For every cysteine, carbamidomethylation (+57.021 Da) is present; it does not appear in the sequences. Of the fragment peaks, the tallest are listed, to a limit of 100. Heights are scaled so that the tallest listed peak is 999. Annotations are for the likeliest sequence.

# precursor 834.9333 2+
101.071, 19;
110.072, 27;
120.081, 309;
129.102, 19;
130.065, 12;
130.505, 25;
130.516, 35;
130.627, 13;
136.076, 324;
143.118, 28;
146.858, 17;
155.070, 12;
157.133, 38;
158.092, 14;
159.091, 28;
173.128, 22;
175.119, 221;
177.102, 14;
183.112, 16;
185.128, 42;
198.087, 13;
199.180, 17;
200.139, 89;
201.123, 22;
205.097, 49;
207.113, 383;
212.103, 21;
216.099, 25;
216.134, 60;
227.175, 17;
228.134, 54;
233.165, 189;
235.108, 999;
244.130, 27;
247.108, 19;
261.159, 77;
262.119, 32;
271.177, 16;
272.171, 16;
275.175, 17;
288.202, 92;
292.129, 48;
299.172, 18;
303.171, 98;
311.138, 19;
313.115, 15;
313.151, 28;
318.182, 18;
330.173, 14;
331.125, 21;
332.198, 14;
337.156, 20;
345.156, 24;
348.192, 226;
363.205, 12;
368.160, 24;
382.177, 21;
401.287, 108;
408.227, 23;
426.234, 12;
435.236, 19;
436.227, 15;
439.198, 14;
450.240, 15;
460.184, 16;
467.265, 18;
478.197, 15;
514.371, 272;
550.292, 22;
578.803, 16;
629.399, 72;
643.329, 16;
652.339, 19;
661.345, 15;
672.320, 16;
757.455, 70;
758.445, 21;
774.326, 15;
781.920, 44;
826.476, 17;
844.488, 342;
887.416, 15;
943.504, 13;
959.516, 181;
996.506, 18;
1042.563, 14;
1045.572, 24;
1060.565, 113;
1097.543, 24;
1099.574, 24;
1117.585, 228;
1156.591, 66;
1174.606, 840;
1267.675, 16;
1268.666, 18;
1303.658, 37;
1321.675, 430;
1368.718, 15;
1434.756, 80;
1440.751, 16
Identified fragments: 101.071 immonium Q; 120.081 immonium F; 136.076 immonium Y; 157.133 int(AL-CO); 158.092 y1-NH3; 175.119 y1; 177.102 int(FG-CO); 185.128 int(AL); 198.087 int(SQ-H2O); 199.180 int(LL-CO); 205.097 int(FG); 207.113 a2; 216.099 int(SQ); 227.175 int(LL); 233.165 int(LF-CO); 235.108 b2; 261.159 int(LF); 262.119 int(FGG); 271.177 y2-NH3; 288.202 y2; 313.115 int(DSQ-H2O); 318.182 int(LFG); 331.125 int(DSQ); 332.198 int(ALF); 348.192 b3; 401.287 y3; 514.371 y4; 550.292 y10-H2O++; 578.803 y11-H2O++; 629.399 y5; 652.339 y12-H2O++; 661.345 y12++; 757.455 y6; 826.476 y7-H2O; 844.488 y7; 959.516 y8; 1060.565 y9; 1099.574 y10-H2O; 1117.585 y10; 1156.591 y11-H2O; 1174.606 y11; 1303.658 y12-H2O; 1321.675 y12; 1434.756 y13
Best hit: YALFGGTDSQDLLIR [secure]
Calculated mass: 1667.8519 Da
Precursor error: +0.1 ppm
Share of listed intensity explained: 82%
Backbone bonds with an ion: 13 of 14
Stretches of unproven order: Y1-A2

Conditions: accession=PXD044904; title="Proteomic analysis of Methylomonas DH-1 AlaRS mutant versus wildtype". The material is from Methylomonas sp. Conditions of this sample: strain: DH-1; material: cells; medium: nitrate mineral salts medium with 20% methane. Proteins were digested with trypsin. Setup: Q Exactive Plus, HCD.